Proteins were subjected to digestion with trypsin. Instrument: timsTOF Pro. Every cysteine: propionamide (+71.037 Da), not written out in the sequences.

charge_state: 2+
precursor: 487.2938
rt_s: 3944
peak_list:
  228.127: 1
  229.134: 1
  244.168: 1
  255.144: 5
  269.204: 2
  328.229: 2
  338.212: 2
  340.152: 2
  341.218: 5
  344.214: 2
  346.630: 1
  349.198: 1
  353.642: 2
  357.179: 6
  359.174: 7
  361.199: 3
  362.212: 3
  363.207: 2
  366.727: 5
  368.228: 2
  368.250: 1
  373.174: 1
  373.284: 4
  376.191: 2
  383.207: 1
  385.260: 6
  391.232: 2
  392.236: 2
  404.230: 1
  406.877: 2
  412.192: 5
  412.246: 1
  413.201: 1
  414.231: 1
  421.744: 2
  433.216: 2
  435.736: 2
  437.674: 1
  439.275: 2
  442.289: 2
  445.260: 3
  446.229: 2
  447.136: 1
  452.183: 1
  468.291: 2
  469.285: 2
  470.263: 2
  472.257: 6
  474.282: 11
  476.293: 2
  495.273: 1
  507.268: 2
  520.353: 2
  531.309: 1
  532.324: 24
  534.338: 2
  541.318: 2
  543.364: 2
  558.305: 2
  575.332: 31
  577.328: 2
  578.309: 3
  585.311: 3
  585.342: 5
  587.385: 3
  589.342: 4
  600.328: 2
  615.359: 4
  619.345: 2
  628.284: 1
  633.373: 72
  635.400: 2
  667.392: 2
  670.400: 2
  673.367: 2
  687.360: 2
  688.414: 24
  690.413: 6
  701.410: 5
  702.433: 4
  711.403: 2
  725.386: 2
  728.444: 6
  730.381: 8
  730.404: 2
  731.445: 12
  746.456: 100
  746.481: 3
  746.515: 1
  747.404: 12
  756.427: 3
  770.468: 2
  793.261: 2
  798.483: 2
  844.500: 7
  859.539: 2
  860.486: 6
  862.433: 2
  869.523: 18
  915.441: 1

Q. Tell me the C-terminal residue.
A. It is arginine (R).

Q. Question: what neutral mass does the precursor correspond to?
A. Computed: 972.573 Da. Method: (m/z − 1.00728) × 2.

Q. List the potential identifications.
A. NIITFLPR (99%)

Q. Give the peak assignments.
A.
y2-NH3	255.144
b3	341.218
y3-NH3	368.228
y3	385.260
y4	532.324
y5-H2O	615.359
y5	633.373
y6-H2O	728.444
y6	746.456
y7	859.539

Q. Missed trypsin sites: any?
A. It has none.

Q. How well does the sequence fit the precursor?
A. Referenced to the computed m/z of 487.2951, the error is -2.7 ppm.

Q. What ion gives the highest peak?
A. The annotation at m/z 746.456 is y6, which stands for the last 6 residues (ITFLPR), charge 1+.